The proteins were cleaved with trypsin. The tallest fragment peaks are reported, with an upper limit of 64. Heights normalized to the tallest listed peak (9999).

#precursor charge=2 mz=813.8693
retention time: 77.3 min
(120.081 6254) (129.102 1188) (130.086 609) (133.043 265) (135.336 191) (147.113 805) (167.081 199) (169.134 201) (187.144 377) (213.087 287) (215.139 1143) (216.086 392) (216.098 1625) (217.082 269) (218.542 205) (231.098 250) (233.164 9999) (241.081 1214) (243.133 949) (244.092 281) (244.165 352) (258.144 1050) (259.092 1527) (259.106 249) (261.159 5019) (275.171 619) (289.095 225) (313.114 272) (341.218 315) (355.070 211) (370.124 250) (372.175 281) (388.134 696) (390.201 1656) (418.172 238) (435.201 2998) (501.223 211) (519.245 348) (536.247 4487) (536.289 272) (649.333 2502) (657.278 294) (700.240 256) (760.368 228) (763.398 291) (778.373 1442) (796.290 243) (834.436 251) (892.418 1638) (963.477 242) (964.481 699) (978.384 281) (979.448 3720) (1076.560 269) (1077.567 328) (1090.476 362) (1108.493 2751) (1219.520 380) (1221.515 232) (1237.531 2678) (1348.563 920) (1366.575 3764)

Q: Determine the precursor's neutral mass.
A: Neutral mass = 2 × (m/z − 1.00728) = 1625.724 Da.

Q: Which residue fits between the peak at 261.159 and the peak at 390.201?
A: The separation is 129.042, consistent with glutamate (E) at residue mass 129.043.

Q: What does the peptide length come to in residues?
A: It has 13 residues.

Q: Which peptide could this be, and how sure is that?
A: FLEEESNELTC(+57.02)QK (very strong)

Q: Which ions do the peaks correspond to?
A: 120.081 is immonium F; 129.102 is y1-18; 130.086 is y1-17; 133.043 is immonium C(cam); 147.113 is y1; 187.144 is int. LT-28; 215.139 is int. LT; 216.098 is int. NE-28; 217.082 is int. ES; 231.098 is int. EE-28; 233.164 is a2; 241.081 is int. EE-18; 243.133 is int. LE; 244.092 is int. NE; 258.144 is y2-17; 259.092 is int. EE; 261.159 is b2; 275.171 is y2; 289.095 is int. C(+57.02)Q; 370.124 is int. EEE-18; 372.175 is int. LEE; 388.134 is int. EEE; 390.201 is b3; 418.172 is y3-17; 435.201 is y3; 519.245 is b4; 536.247 is y4; 649.333 is y5; 760.368 is y6-18; 778.373 is y6; 892.418 is y7; 979.448 is y8; 1090.476 is y9-18; 1108.493 is y9; 1219.520 is y10-18; 1237.531 is y10; 1348.563 is y11-18; 1366.575 is y11